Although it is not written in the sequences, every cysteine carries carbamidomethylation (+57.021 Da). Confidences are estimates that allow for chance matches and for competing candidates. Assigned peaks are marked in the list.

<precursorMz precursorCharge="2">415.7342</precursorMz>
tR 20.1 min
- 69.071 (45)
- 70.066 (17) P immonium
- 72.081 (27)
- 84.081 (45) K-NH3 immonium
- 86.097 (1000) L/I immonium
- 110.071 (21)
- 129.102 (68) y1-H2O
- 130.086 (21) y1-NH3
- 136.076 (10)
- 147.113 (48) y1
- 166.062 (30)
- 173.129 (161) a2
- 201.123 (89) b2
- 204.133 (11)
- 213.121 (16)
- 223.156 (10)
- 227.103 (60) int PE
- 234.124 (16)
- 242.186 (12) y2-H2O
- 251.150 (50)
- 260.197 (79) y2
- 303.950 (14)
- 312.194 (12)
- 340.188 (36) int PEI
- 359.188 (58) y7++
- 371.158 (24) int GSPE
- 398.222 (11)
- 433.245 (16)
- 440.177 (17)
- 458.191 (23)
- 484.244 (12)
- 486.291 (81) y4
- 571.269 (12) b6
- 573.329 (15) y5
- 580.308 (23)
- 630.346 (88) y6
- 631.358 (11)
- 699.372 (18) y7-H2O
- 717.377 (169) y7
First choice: ISGSPEIK
How sure: 99%
Modifications: none; Molecular formula: C36H63N9O13; Calculated mass: 829.4545 Da; Error: -0.8 ppm; Matched intensity: 85%; Bond coverage: 6 of 7; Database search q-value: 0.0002; Protein match: Titin (Ttn, A2ASS6); Residues: 7276-7283; Taxon: Mus musculus; Precursor neutral mass: 829.454 Da; Residues whose order the peaks leave open: P5-E6

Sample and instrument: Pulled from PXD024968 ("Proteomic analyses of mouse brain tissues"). Sample organism: Mus musculus. Peptides were produced with trypsin as the protease. Tandem mass spectra were obtained on Q Exactive HF by means of HCD fragmentation.